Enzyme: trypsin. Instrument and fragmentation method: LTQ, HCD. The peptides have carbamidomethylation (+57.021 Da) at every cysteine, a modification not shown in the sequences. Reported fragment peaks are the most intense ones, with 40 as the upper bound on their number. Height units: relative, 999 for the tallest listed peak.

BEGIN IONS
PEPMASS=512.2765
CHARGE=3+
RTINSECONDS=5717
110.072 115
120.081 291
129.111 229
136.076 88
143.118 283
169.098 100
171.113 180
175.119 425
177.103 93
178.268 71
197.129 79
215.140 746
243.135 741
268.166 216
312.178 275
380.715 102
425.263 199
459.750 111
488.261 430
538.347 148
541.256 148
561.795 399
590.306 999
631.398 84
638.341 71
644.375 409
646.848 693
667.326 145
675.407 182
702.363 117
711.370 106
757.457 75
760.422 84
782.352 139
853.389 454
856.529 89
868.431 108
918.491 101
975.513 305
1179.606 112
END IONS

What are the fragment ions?
- 175.119: y1
- 312.178: y2
- 425.263: y3
- 538.347: y4
- 675.407: y5
- 918.491: y8
- 459.750: y8^2
- 975.513: y9
- 488.261: y9^2
- 561.795: y10^2
- 1179.606: y11
- 590.306: y11^2
- 646.848: y12^2
- 711.370: y13^2
- 243.135: b2
- 638.341: y12-NH3^2
- 702.363: y13-H2O^2
- 215.140: a2
- 143.118: int. IG-CO
- 171.113: int. IG
- 110.072: H immonium
- 120.081: F immonium

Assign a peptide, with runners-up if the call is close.
LEIGFGGGEHLIHR
Confidence in the match: very strong, 99%